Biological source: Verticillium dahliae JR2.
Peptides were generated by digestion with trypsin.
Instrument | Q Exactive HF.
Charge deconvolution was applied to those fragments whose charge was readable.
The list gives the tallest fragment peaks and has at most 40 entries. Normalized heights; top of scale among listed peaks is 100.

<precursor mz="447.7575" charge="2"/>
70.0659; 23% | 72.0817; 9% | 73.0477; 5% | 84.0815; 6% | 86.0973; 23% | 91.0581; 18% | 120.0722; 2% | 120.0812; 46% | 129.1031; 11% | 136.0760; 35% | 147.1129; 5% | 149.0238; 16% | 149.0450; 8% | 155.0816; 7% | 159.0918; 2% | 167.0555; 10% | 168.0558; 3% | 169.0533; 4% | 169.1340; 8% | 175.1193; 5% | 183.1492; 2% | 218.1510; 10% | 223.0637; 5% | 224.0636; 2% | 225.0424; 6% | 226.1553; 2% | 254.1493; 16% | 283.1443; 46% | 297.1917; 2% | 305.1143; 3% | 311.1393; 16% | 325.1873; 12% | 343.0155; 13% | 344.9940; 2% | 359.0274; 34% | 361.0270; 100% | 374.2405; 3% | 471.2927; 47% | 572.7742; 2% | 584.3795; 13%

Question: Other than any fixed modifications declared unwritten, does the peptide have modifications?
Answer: No.

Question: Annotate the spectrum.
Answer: 147.1129 (y1) | 218.1510 (y2) | 374.2405 (y4) | 471.2927 (y5) | 584.3795 (y6) | 311.1393 (b2) | 129.1031 (y1-H2O) | 283.1443 (a2) | 155.0816 (PG internal) | 254.1493 (PGV internal) | 325.1873 (PGVA internal) | 70.0659 (immonium P) | 72.0817 (immonium V) | 84.0815 (immonium K-NH3) | 86.0973 (immonium L/I) | 120.0812 (immonium F) | 136.0760 (immonium Y)

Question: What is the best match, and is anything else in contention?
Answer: FYIPGVAK - 99%